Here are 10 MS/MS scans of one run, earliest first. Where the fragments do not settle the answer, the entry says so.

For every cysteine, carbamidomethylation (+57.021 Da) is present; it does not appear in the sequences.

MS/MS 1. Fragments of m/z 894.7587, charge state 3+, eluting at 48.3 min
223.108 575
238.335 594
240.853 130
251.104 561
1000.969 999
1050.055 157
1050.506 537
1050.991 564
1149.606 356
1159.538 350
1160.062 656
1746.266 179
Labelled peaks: 1000.969 = y17^2+, 223.108 = a2, 251.104 = b2, 1050.506 = y18^2+, 1149.606 = y9, 1159.538 = y20^2+
Call: SYLSMVGSCCTSAKPTVCFLKER isolated at M+1, probability 0.60

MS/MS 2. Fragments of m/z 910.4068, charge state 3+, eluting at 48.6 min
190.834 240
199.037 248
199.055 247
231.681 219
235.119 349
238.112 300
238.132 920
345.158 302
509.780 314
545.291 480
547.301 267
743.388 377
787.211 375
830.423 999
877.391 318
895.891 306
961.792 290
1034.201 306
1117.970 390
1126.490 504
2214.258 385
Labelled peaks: 830.423 = y7, 1126.490 = y19^2+, 545.291 = y4, 1117.970 = y19-NH3^2+, 743.388 = y6, 345.158 = b4-H2O
Call: FGGTICSGDIWDKANCDSPTPCLR isolated at M+2, probability 0.60

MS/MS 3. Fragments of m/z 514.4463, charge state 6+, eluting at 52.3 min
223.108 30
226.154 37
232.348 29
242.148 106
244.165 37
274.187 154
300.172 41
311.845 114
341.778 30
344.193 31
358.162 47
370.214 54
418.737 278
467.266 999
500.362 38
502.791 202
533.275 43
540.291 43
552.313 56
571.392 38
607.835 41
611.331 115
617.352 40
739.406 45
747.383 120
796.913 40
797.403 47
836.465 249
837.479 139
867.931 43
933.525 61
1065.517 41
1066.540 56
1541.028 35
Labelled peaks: 467.266 = y8^2+, 418.737 = y7^2+, 836.465 = y7, 502.791 = y9^2+, 274.187 = y2, 611.331 = y5, 311.845 = y8^3+, 242.148 = b3, 933.525 = y8, 552.313 = y10^2+, 370.214 = y6^2+, 358.162 = IED internal, 739.406 = y6, 540.291 = y4, 867.931 = b15^2+, 607.835 = y11-H2O^2+, 226.154 = KP internal
Call: AAVLWEPHKPFTIEDIEVAPPKAHEVR isolated at M+2, probability 0.90
Calculated monoisotopic mass: 3078.6291 Da; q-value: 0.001

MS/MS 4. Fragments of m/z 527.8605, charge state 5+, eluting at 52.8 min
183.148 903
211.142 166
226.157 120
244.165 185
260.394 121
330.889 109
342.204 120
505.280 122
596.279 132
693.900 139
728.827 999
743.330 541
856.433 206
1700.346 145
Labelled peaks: 728.827 = y12^2+, 743.330 = b6, 856.433 = b7, 244.165 = y2, 596.279 = b5, 226.157 = y2-H2O
Call: THEDLFIIPIPNCDRN(+0.98)GNFHPK, probability 0.45 / THEDLFIIPIPNCDRNGN(+0.98)FHPK, probability 0.10 / THEDLFIIPIPN(+0.98)CDRNGNFHPK, probability 0.05

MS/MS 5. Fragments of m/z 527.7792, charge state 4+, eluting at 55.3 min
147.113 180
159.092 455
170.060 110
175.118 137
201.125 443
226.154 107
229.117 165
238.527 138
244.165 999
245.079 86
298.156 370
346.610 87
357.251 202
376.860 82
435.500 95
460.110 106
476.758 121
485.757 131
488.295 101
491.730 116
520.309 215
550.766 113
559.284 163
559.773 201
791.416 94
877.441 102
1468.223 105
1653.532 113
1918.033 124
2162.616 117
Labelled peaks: 244.165 = y2, 159.092 = imm. W, 201.125 = SL internal, 298.156 = b2-NH3, 520.309 = y4, 357.251 = y3, 147.113 = y1, 229.117 = ID internal, 559.284 = b9^2+, 485.757 = b8^2+, 476.758 = b8-H2O^2+, 550.766 = b9-NH3^2+, 226.154 = y2-H2O
Call: WKDSLRPSM(+15.99)IDELYLPK isolated at M+1, probability 0.90
Calculated monoisotopic mass: 2106.0820 Da; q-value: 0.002

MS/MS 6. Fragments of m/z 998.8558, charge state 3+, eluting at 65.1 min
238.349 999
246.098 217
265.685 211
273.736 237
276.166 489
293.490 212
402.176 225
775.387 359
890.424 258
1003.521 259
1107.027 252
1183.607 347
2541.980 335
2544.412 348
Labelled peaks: 276.166 = y2, 775.387 = y7, 1183.607 = y21^2+, 1003.521 = y9, 890.424 = y8, 402.176 = NTW internal
Call: LINTWVAENTNHKINELLDSLPSDTR isolated at M+1, probability 0.55

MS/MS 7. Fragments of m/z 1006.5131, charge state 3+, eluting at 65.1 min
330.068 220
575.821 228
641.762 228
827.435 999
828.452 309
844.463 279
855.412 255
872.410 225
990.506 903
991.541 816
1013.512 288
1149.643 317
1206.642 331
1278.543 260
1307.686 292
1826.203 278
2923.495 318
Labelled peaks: 827.435 = y6-NH3, 990.506 = b8, 1206.642 = y10, 1307.686 = y11, 1013.512 = y18^2+, 844.463 = y6
Call: RGCQLLVYPGAFNMTTGPAHWELLQR isolated at M+2, probability 0.60

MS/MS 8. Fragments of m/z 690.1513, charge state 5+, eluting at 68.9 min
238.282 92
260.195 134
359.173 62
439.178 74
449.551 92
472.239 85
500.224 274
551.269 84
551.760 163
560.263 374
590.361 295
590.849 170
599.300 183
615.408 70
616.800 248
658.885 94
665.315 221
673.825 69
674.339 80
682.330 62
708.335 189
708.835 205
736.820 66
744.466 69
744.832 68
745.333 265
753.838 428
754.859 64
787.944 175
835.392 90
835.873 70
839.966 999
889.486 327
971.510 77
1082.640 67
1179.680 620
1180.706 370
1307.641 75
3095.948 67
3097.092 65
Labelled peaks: 839.966 = y14^2+, 1179.680 = y10, 753.838 = b13^2+, 560.263 = b10^2+, 889.486 = y15^2+, 590.361 = y10^2+, 500.224 = SQFH internal, 745.333 = b13-NH3^2+, 616.800 = b11^2+, 665.315 = b12-NH3^2+, 787.944 = y13-NH3^2+, 551.760 = b10-NH3^2+, 260.195 = y2, 658.885 = y11^2+, 449.551 = b12^3+, 835.392 = b14^2+, 551.269 = b10-H2O^2+, 439.178 = PPEN(+0.98) internal, 615.408 = y5, 673.825 = b12^2+, 744.832 = b13-H2O^2+, 1082.640 = y9
Call: HPPEN(+0.98)GKPNFLNCYVSQFHPPQIEIELLK, probability 0.70 / HPPENGKPN(+0.98)FLNCYVSQFHPPQIEIELLK, probability 0.05

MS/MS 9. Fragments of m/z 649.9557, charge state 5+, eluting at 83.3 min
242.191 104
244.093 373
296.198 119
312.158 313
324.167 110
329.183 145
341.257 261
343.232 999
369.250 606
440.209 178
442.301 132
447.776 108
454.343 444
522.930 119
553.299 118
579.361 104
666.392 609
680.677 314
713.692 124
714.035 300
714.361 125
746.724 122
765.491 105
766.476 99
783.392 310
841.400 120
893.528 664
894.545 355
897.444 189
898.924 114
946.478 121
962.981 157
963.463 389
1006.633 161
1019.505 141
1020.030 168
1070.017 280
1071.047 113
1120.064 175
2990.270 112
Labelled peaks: 343.232 = y3, 893.528 = b8, 666.392 = y6, 454.343 = b4, 244.093 = DQ internal, 312.158 = PVD internal, 783.392 = y14^2+, 1070.017 = y19^2+, 341.257 = KLV internal, 897.444 = y16^2+, 1006.633 = b9, 962.981 = y17^2+, 1019.505 = y18^2+, 442.301 = y4, 713.692 = y19^3+, 746.724 = y20^3+, 296.198 = VPV internal, 553.299 = PVDQI internal, 324.167 = SHV internal, 765.491 = b7, 242.191 = b2, 579.361 = y5
Call: IKLVPVDQIVTLMLDHMTDTSNISHVPVK isolated at M+2, probability 0.95
Calculated monoisotopic mass: 3242.7407 Da; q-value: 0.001; Protein: Triokinase/FMN cyclase (Tkfc, Q4KLZ6); Taxon: Rattus norvegicus

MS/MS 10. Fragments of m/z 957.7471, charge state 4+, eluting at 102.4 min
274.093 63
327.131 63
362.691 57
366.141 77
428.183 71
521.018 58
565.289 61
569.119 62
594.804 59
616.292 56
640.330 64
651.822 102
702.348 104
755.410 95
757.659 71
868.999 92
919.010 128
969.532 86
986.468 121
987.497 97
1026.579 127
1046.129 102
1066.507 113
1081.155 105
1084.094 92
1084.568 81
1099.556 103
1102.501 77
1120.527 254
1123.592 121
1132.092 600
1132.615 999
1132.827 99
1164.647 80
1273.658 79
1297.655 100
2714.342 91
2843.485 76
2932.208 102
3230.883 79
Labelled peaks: 1132.615 = y19^2+, 1120.527 = b10, 919.010 = y15^2+, 1026.579 = y17^2+, 1123.592 = y19-H2O^2+, 986.468 = y7, 702.348 = y5, 1099.556 = y8, 651.822 = b12-H2O^2+, 755.410 = y19^3+, 1084.094 = y18^2+, 969.532 = y16^2+, 1102.501 = b10-H2O, 640.330 = PDNTVL internal, 327.131 = PDN internal, 565.289 = y4, 616.292 = b6
Call: EATEGKIEDFLSELPDNTVLLLLN(+0.98)AIHFHGFWR isolated at M+2, probability 0.75 / EATEGKIEDFLSELPDN(+0.98)TVLLLLNAIHFHGFWR isolated at M+2, probability 0.10
Protein: Serpin family F member 2 (Serpinf2, A0A8I6AQI7); Taxon: Rattus norvegicus

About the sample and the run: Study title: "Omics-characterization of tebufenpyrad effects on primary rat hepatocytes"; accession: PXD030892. Material from Rattus norvegicus was analysed. The study examines how the pesticide and mitochondrial complex I inhibitor tebufenpyrad affects liver cells using proteomics. Primary rat hepatocytes were exposed for 24 hours to tebufenpyrad or a DMSO solvent control in triplicate, and both cell lysates and culture media (secretome) were analysed. Sample conditions: treatment: vehicle (DMSO); dose: 0 µM (1% DMSO); time: 24 h. Proteins were subjected to digestion with trypsin. What were the spectra measured on? Q Exactive.